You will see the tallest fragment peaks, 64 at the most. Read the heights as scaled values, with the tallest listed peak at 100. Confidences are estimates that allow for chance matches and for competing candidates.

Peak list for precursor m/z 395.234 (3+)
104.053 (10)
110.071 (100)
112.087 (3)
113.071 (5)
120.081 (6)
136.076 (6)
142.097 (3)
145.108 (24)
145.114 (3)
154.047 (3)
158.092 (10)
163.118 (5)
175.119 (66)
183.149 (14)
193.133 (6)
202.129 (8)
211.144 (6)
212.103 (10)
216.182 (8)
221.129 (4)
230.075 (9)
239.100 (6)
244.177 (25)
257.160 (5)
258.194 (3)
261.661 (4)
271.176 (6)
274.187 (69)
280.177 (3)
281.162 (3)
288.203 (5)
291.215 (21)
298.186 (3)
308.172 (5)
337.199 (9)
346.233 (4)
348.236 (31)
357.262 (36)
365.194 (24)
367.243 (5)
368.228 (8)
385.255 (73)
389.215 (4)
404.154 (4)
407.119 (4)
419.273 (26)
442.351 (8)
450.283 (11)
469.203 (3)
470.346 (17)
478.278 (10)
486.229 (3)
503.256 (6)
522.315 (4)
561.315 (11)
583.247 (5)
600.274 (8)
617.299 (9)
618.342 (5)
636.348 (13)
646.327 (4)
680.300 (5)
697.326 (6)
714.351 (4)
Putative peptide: (+144.10)-VLIPNNDVR, 0.99
Modified residues: an iTRAQ 4-plex tag on the N-terminus
Matched intensity: 38%
Backbone bonds with an ion: 8 of 8
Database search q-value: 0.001
Protein's organism: Mus musculus
Explained peaks: 175.12 [y1], 274.19 [y2], 389.22 [y3], 503.26 [y4], 617.30 [y5], 714.35 [y6], 244.18 [b1], 357.26 [b2], 470.35 [b3], 158.09 [y1-NH3], 257.16 [y2-NH3], 486.23 [y4-NH3], 600.27 [y5-NH3], 697.33 [y6-NH3], 216.18 [a1], 442.35 [a3], 112.09 [immonium R-NH3], 145.11 [whole tag]

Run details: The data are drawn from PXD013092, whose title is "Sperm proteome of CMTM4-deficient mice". The sample material stems from Mus musculus. Experimental condition: material: sperm; itraq mix: Cmtm4 knockout and wild type. The digestion used trypsin. Recorded on Q Exactive.